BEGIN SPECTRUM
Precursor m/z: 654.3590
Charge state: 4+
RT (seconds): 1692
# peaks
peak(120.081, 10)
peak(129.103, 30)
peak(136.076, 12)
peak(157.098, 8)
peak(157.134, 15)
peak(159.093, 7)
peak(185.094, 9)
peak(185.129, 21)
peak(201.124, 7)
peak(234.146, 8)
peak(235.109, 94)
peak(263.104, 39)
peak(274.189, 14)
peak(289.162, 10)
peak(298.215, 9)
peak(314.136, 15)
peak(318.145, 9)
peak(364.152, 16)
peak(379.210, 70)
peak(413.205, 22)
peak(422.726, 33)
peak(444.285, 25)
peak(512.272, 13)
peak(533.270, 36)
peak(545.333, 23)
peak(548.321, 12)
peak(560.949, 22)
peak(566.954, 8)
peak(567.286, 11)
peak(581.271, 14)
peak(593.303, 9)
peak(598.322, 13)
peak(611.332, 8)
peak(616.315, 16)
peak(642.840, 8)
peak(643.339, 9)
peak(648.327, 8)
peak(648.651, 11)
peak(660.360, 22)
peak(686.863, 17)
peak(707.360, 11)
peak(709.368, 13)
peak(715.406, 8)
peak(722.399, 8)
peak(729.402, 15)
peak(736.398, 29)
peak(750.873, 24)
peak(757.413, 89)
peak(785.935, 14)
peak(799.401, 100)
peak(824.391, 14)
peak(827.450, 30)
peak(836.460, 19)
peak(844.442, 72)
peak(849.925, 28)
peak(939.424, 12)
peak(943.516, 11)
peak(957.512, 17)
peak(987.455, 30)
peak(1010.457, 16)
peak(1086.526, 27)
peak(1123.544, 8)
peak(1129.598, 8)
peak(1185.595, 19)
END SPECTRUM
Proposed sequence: MKEQVIDIATKDVVTVSPDTPISK
Confidence: 0.99
Not ruled out: none found
PTMs: none | Precursor error: +5.1 ppm | From protein: CBS domain-containing protein (MMP1016, Q6LYH5) | Residues: 1-24 | Precursor neutral mass: 2613.407 Da | Order not shown by the fragments: M1-V5, D7-I8, A9-T10, K11-D12, P21-I22, S23-K24
Labelled peaks:
- y2, 234.15
- y4, 444.29
- y5, 545.33
- y6, 660.36
- y7, 757.41
- y7++, 379.21
- y8, 844.44
- y8++, 422.73
- y9, 943.52
- b5, 616.32
- b6, 729.40
- b8, 957.51
- b10, 1129.60
- b12++, 686.86
- b13++, 736.40
- b14++, 785.94
- b15++, 836.46
- y1-H2O, 129.10
- y6-NH3, 643.34
- b15-H2O++, 827.45
- internal-PDT, 314.14
Likely interfering peptide: DFTPSEVVVYDKYENR, 3+, precursor 654.32. Ions: b2 263.10, y2 289.16, b3 364.15, y4 581.27, y5 709.37, y6 824.39, y7 987.46, y8 1086.53, y9 1185.60

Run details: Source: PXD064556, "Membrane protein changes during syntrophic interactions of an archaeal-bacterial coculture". The study covers Nitratidesulfovibrio vulgaris str. Hildenborough and Methanococcus maripaludis S2. Sample conditions: material: whole cells; medium: CCMA medium, anaerobic, 37 °C; time: stationary phase. For digestion, trypsin was used. Spectra from Orbitrap Exploris 480, fragmentation method HCD.